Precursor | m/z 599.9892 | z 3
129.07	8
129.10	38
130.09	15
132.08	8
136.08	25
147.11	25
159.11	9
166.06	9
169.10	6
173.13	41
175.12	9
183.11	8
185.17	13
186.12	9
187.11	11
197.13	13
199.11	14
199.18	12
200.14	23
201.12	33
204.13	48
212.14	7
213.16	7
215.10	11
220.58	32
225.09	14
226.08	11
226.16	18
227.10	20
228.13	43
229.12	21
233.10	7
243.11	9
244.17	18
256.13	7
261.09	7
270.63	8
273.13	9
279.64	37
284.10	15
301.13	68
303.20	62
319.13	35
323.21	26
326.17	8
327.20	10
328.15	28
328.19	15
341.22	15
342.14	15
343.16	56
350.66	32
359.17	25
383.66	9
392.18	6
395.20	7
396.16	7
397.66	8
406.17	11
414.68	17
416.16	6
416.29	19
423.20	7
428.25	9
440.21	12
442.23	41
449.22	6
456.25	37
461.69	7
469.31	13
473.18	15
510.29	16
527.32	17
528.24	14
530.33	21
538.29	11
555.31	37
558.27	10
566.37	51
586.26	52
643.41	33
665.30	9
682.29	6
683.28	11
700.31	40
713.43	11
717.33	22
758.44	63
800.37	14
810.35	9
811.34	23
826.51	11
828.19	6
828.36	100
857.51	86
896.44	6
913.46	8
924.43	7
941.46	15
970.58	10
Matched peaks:
147.11,y1
204.13,y2
303.20,y3
416.29,y4
530.33,y5
643.41,y6
758.44,y7
857.51,y8
301.13,b2
416.16,b3
473.18,b4
586.26,b5
700.31,b6
350.66,b6²⁺
828.36,b7
414.68,b7²⁺
941.46,b8
129.10,y1-H2O
130.09,y1-NH3
186.12,y2-H2O
187.11,y2-NH3
682.29,b6-H2O
683.28,b6-NH3
342.14,b6-NH3²⁺
810.35,b7-H2O
811.34,b7-NH3
406.17,b7-NH3²⁺
924.43,b8-NH3
273.13,a2
558.27,a5
800.37,a7
913.46,a8
185.17,IV-CO internal
200.14,LN-CO internal
201.12,DL-CO internal
213.16,IV internal
215.10,VD internal
228.13,LN internal
229.12,DL internal
243.11,NQ internal
327.20,NIV internal
328.19,IVD internal
341.22,QIV internal
343.16,DLN internal
423.20,HN[+0.9840]GL internal
442.23,VDLN internal
456.25,QIVD internal
136.08,Imm-Y
Peptide call: YHN[+0.9840]GLNQIVDLNIVGK (confidence 0.99)
Molecular formula: C80H128N22O25
Monoisotopic mass: 1796.9421 Da
Error: +2.0 ppm
Intensity explained: 62%
Bonds covered: 14 of 15
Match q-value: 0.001
Protein: SCF-associated factor 1 (SAF1, P38352)
Residues: 490-505
Order taken from the database: Y1-H2

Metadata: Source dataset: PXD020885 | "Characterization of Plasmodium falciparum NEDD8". Material from Saccharomyces cerevisiae was analysed. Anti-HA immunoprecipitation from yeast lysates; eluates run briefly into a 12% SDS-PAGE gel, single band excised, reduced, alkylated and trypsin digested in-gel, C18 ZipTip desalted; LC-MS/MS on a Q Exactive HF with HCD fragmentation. Sample details: strain: BY4741; material: anti-HA immunoprecipitate of cell lysate; genotype: rub1 deletion expressing HA-tagged yeast Rub1; treatment: anti-HA immunoprecipitation; medium: YPD; extract: in-gel tryptic digest. Proteolysis was carried out with trypsin. Fragmentation: HCD; instrument: Q Exactive HF.